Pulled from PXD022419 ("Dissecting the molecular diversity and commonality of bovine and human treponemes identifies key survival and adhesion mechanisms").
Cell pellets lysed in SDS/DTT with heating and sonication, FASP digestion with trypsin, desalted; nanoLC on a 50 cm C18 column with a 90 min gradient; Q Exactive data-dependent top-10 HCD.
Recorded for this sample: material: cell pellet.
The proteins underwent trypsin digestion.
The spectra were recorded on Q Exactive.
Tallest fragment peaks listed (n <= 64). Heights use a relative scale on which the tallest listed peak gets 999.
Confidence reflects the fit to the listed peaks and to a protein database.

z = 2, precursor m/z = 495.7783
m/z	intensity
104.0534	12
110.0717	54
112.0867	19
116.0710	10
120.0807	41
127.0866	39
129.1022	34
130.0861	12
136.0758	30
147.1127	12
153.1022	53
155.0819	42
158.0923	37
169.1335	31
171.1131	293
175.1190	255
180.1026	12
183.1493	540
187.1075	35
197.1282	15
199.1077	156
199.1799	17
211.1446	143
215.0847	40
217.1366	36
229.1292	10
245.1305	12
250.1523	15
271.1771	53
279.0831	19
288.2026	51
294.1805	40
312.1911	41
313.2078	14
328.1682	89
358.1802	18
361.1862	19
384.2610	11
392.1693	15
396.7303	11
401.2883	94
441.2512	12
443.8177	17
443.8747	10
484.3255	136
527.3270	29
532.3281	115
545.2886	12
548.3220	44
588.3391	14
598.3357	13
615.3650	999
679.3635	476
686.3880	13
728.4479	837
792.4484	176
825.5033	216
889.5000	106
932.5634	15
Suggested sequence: TPIM(ox)MLLR, moderate; or TPIMM(ox)LLR, very low
The fragments leave the site open.
Precursor neutral mass: 989.542 Da
Peak annotations (best match):
y1+	175.1190
y2+	288.2026
y3+	401.2883
y4+	532.3281
y5+	679.3635
y6+	792.4484
y6++	396.7303
y7+	889.5000
b2+	199.1077
b3+	312.1911
y1-NH3+	158.0923
y2-NH3+	271.1771
y3-NH3+	384.2610
y5-CH4SO+	615.3650
y6-CH4SO+	728.4479
y7-CH4SO+	825.5033
b3-H2O+	294.1805
a2+	171.1131
int(PIM(ox))	358.1802
int(IM(ox)M)	392.1693
M immonium	104.0534
R-NH3 immonium	112.0867